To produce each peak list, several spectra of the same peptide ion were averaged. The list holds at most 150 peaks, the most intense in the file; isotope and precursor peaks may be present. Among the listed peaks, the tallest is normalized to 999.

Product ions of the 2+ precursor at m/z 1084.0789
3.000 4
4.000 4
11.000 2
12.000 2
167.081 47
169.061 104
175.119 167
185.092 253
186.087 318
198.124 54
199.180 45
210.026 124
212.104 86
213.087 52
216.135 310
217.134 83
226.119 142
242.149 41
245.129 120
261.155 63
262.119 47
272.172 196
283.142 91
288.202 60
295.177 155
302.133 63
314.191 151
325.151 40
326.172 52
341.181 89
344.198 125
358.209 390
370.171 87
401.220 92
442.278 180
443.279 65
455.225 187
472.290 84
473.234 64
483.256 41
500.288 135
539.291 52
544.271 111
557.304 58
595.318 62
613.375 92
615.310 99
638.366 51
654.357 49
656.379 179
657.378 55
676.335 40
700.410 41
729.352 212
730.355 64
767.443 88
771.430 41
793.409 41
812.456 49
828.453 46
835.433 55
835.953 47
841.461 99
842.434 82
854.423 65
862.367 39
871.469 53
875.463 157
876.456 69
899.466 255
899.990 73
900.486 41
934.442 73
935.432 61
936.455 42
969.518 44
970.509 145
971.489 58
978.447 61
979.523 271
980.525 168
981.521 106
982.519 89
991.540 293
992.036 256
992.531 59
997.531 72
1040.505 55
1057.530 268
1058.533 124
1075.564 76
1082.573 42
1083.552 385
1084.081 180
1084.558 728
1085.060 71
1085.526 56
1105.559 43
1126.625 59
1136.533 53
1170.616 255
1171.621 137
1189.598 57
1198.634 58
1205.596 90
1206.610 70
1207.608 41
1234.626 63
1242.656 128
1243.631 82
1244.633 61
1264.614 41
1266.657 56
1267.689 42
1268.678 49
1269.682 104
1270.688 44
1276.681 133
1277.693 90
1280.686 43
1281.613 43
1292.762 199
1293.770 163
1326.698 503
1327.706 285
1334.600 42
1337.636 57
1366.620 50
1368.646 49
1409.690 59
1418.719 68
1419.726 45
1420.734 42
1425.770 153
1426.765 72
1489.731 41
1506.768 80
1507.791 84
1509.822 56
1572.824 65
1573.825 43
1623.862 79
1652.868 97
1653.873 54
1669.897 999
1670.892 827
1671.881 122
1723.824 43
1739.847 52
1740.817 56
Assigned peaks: 261.155: y2; 358.209: y3; 473.234: y4; 544.271: y5; 615.310: y6; 729.352: y7; 842.434: y8; 899.466: y9; 970.509: y10; 1057.530: y11; 1170.616: y12; 1269.682: y13; 1326.698: y14; 1425.770: y15; 1572.824: y16; 1669.897: y17; 835.433: y17^2; 991.540: y20^2; 186.087: b2; 283.142: b3; 370.171: b4; 595.318: b6; 841.461: b8; 997.531: b10; 1268.678: b13; 1623.862: b17; 812.456: b17^2; 341.181: y3-NH3; 455.225: y4-H2O; 1040.505: y11-NH3; 1652.868: y17-NH3; 169.061: b2-NH3; 979.523: b10-H2O; 654.357: b14-H2O^2; 1075.564: precursor-NH3^2; 1084.081: precursor^2; 167.081: internal PS-H2O; 185.092: internal PS; 198.124: internal QP-CO; 212.104: internal PN; 213.087: internal S(+27.99)P; 216.135: internal SK; 217.134: internal PF-CO; 226.119: internal QP; 242.149: internal AGI; 245.129: internal PF; 344.198: internal PFV; 401.220: internal PFVG; 472.290: internal KPFV; 500.288: internal PFVGV; 557.304: internal PSKPF; 613.375: internal PFVGVL; 656.379: internal PSKPFV; 657.378: internal PSKPFV 13C; 730.355: y7 13C; 980.525: b10-H2O 13C; 981.521: b10-H2O 13C2; 982.519: b10-H2O 13C3; 992.036: y20^2 13C; 992.531: y20^2 13C2; 1058.533: y11 13C; 1171.621: y12 13C; 1270.688: y13 13C; 1327.706: y14 13C; 1426.765: y15 13C; 1573.825: y16 13C; 1653.873: y17-NH3 13C; 1670.892: y17 13C; 1671.881: y17 13C2
Call: GQPSKPFVGVLSAGINAAS(+27.99)PNK [99%]
Mods: formylation on S19; Calculated mass: 2166.1433 Da; Protein: Maltose/maltodextrin-binding periplasmic protein (malE, P0AEX9); Organism: Escherichia coli; Stretches of unproven order: G1-Q2, N21-K22

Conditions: Source species: Escherichia coli. For these spectra the fragmentation method was HCD.